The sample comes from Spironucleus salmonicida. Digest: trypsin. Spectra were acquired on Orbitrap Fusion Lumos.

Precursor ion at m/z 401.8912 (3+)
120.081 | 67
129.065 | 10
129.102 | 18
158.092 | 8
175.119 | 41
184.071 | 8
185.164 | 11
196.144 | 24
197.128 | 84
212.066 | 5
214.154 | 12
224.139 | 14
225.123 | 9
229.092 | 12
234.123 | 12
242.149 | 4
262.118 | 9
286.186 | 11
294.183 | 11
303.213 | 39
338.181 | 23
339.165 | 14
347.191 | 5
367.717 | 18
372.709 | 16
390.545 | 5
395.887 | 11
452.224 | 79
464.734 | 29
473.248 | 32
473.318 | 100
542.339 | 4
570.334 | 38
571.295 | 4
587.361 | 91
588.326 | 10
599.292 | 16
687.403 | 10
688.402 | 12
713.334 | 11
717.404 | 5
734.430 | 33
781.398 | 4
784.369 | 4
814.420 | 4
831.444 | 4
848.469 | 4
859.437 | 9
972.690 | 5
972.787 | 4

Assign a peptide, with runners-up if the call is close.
{"QLNNFNAVKR": "99%"}

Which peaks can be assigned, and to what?
mz,ion
120.081,immonium F
158.092,y1-NH3
175.119,y1
214.154,a2
224.139,b2-H2O
225.123,b2-NH3
229.092,int. NN
234.123,int. NF-CO
242.149,b2
262.118,int. NF
286.186,y2-NH3
294.183,y5^2
303.213,y2
338.181,b3-H2O
339.165,b3-NH3
367.717,y6^2
395.887,precursor-H2O^3
452.224,b4-H2O
473.248,y8-NH3^2
473.318,y4
570.334,y5-NH3
587.361,y5
599.292,b5-H2O
713.334,b6-H2O
717.404,y6-NH3
734.430,y6
784.369,b7-H2O
831.444,y7-NH3
848.469,y7

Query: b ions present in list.
b2.